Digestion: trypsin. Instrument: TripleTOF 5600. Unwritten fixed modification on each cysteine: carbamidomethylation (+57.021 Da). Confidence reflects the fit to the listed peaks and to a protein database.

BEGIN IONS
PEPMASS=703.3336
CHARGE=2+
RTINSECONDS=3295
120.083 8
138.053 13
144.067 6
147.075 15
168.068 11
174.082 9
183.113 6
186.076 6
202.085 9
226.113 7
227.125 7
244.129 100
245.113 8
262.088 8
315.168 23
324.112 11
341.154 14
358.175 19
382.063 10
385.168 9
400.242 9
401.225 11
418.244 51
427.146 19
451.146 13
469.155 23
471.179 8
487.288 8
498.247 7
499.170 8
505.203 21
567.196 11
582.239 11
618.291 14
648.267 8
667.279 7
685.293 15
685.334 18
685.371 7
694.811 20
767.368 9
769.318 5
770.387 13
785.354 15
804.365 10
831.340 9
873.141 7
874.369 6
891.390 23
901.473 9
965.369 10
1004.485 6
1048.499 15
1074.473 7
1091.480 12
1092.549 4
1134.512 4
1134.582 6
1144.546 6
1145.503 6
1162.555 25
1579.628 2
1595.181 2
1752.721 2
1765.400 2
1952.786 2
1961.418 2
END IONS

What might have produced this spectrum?
NSLSLSDALM[Oxidation]NPQ
Certainty: confident
Alternatives: none

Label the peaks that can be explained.
147.075: y1
244.129: y2
358.175: y3
505.203: y4
618.291: y5
804.365: y7
891.390: y8
1004.485: y9
202.085: b2
315.168: b3
901.473: b9
1048.499: b10
1162.555: b11
874.369: y8-NH3
1074.473: y10-NH3
385.168: b4-NH3
498.247: b5-NH3
1144.546: b11-H2O
1145.503: b11-NH3
694.811: p-NH3++
262.088: int(M[Oxidation]N)

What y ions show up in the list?
y1, y2, y3, y4, y5, y7, y8 and y9.

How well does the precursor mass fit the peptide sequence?
Using the theoretical m/z of 703.3350, one obtains an error of -2.0 ppm.